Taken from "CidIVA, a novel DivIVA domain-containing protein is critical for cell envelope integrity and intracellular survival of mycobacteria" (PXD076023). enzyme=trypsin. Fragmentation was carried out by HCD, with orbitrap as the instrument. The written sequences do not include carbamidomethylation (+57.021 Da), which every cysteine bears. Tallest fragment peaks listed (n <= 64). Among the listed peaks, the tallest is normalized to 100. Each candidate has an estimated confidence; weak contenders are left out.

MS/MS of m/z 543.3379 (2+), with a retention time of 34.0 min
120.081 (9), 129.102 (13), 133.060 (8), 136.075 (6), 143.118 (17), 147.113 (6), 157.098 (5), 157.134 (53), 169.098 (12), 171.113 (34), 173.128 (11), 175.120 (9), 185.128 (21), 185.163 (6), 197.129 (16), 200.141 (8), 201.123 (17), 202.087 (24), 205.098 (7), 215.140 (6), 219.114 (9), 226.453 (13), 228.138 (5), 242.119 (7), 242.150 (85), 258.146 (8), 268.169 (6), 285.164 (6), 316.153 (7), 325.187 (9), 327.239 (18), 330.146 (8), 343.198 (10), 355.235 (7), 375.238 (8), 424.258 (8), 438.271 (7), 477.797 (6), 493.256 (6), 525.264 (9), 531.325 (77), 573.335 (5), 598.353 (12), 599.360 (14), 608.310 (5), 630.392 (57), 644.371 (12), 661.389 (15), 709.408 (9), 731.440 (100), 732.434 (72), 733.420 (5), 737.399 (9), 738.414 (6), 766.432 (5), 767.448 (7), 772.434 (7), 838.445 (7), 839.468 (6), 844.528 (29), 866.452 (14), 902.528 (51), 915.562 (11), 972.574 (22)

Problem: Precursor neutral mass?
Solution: 1084.661 Da, where the mass equals 2 times (m/z − 1.00728).

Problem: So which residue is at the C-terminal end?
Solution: That is arginine (R).

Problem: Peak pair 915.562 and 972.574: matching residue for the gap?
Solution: Spacing 57.012 -> glycine (G), residue mass 57.021.

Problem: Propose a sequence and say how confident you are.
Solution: LGALTVGVVTR, probability 99%

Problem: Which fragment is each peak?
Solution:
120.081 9 ?
129.102 13 int. VG-CO
133.060 8 ?
136.075 6 ?
143.118 17 a2
147.113 6 ?
157.098 5 int. VG
157.134 53 int. AL-CO
169.098 12 ?
171.113 34 b2
173.128 11 int. TV-CO
175.120 9 y1
185.128 21 int. AL
185.163 6 ?
197.129 16 int. LT-H2O
200.141 8 ?
201.123 17 int. TV
202.087 24 ?
205.098 7 ?
215.140 6 int. LT
219.114 9 ?
226.453 13 ?
228.138 5 ?
242.119 7 ?
242.150 85 b3
258.146 8 int. TVG
268.169 6 ?
285.164 6 ?
316.153 7 ?
325.187 9 ?
327.239 18 a4
330.146 8 ?
343.198 10 int. GALT
355.235 7 b4
375.238 8 y3
424.258 8 ?
438.271 7 b5-H2O
477.797 6 ?
493.256 6 ?
525.264 9 ?
531.325 77 y5
573.335 5 ?
598.353 12 ?
599.360 14 ?
608.310 5 ?
630.392 57 y6
644.371 12 ?
661.389 15 ?
709.408 9 ?
731.440 100 y7
732.434 72 ?
733.420 5 ?
737.399 9 ?
738.414 6 ?
766.432 5 ?
767.448 7 ?
772.434 7 ?
838.445 7 ?
839.468 6 ?
844.528 29 y8
866.452 14 ?
902.528 51 ?
915.562 11 y9
972.574 22 y10

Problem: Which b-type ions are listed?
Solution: b2, b3 and b4.

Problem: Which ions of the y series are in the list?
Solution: y1, y3, y5, y6, y7, y8, y9 and y10.